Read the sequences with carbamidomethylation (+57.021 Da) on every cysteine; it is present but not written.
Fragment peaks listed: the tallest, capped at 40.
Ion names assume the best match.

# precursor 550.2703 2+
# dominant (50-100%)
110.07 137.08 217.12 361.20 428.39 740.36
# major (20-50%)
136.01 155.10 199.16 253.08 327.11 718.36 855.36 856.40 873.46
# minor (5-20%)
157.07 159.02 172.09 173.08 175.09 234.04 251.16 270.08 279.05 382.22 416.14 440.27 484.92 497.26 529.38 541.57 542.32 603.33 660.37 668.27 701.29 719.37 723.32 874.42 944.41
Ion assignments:
- immonium H, 110.07
- immonium Y, 136.01
- y1-H2O, 137.08
- y1, 155.10
- a2, 217.12
- y2-NH3, 253.08
- y2, 270.08
- y3, 327.11
- b3, 382.22
- y7 2+, 428.39
- y4, 440.27
- y8 2+, 484.92
- b4, 497.26
- p-H2O 2+, 541.57
- y5, 603.33
- b5, 660.37
- y6-NH3, 701.29
- y6, 718.36
- y6 isotope, 719.37
- y7, 855.36
Ranked matches:
1. MLHDYIGDK[+8.0142] [high, 99%]
Calculated mass: 1098.5259 Da; Mass error: +0.1 ppm; Matched intensity: 56%; Bonds covered: 8 of 8; Neutral mass: 1098.526 Da

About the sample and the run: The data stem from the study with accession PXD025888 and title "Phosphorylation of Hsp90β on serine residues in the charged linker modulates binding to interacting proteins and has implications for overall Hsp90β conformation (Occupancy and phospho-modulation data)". The sample analysed here came from Homo sapiens. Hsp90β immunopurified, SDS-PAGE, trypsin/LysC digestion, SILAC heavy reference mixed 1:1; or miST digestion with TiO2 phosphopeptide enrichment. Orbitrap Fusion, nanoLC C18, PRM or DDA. Spectra were acquired on Orbitrap Fusion. MS2 resolution: low (0.5 m/z tolerance).